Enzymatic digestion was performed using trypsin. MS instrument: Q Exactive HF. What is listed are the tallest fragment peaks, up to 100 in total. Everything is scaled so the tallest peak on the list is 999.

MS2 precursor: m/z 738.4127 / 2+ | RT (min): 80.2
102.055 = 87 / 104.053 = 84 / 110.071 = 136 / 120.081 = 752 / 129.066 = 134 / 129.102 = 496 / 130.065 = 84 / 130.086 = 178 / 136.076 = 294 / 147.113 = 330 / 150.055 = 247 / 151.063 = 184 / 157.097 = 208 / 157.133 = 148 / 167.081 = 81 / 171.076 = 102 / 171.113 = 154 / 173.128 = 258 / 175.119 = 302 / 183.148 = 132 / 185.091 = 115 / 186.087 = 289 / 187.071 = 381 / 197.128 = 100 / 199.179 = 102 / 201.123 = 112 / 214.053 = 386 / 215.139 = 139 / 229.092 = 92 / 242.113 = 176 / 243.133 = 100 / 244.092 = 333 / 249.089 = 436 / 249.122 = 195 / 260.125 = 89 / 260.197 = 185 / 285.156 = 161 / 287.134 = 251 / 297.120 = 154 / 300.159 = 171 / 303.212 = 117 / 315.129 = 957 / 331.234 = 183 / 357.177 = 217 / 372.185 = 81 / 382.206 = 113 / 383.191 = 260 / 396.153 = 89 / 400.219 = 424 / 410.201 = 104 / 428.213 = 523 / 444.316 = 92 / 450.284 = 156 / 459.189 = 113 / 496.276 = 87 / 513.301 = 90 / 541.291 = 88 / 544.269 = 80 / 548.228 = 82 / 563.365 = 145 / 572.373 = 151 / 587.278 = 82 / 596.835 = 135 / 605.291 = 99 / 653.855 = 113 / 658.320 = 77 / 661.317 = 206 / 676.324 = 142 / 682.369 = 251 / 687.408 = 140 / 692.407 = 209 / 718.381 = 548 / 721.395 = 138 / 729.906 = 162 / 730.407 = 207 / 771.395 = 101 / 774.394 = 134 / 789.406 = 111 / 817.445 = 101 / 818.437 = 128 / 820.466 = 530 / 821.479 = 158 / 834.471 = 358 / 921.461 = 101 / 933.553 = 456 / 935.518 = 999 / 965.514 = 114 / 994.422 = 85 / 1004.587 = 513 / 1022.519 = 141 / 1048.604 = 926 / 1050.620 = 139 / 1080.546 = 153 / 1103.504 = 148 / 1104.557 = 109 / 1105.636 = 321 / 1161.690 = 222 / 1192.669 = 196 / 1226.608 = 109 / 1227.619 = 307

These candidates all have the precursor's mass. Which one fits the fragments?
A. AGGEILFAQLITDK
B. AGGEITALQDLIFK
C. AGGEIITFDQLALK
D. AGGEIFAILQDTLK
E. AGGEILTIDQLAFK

C, that is, AGGEIITFDQLALK. Matched ions (b and y): 9 for A, 7 for B, 16 for C, 8 for D and 11 for E.

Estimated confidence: 99%
Peaks accounted for:
  935.52 y8
  315.13 b4
  1048.60 y9
  120.08 imm(F)
  428.21 b5
  129.10 y1-H2O
  400.22 a5
  834.47 y7
  244.09 GGE internal
  147.11 y1
  186.09 b3
  287.13 a4
  1161.69 y10
  357.18 DQL internal
  260.20 y2
  331.23 y3
  130.09 y1-NH3
  297.12 b4-H2O
  572.37 y5
  687.41 y6
  129.07 b2
  789.41 b8
  410.20 b5-H2O
  771.40 b8-H2O
  817.45 y7-NH3
  444.32 y4
  513.30 a6
  541.29 b6
  102.06 imm(E)